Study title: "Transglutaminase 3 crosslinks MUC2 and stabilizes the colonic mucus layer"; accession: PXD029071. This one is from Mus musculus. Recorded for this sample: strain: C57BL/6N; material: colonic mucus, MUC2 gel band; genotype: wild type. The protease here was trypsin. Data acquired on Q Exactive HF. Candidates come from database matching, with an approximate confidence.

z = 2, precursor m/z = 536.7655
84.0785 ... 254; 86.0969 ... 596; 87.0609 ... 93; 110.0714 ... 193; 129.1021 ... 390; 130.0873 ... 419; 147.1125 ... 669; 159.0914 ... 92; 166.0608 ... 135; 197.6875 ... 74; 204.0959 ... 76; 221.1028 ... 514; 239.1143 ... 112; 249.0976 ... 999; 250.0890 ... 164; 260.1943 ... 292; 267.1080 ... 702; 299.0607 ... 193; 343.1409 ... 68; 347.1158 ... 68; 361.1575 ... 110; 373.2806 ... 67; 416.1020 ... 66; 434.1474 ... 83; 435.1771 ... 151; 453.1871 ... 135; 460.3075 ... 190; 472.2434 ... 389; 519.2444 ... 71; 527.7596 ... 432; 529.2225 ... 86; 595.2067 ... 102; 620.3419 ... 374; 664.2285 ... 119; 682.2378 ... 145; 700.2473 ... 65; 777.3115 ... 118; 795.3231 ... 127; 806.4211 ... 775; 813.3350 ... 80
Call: EHWC[+57.0215]SLLK
Assignment confidence: 0.99
Elemental formula: C48H73N13O13S
Theoretical neutral mass: 1071.5172 Da
Precursor error: -0.7 ppm
Share of listed intensity explained: 78%
Bond coverage: 7 of 7
Precursor neutral mass: 1071.516 Da
Residues whose order the peaks leave open: none
Peaks accounted for: [(86.0969, "immonium L/I"), (110.0714, "immonium H"), (129.1021, "y1-H2O"), (130.0873, "y1-NH3"), (147.1125, "y1"), (159.0914, "immonium W"), (239.1143, "a2"), (249.0976, "b2-H2O"), (260.1943, "y2"), (267.1080, "b2"), (347.1158, "int(WC[+57.0215])"), (373.2806, "y3"), (434.1474, "int(WC[+57.0215]S)"), (435.1771, "b3-H2O"), (453.1871, "b3"), (460.3075, "y4"), (472.2434, "y7++"), (527.7596, "p-H2O++"), (595.2067, "b4-H2O"), (620.3419, "y5"), (682.2378, "b5-H2O"), (700.2473, "b5"), (795.3231, "b6-H2O"), (806.4211, "y6"), (813.3350, "b6")]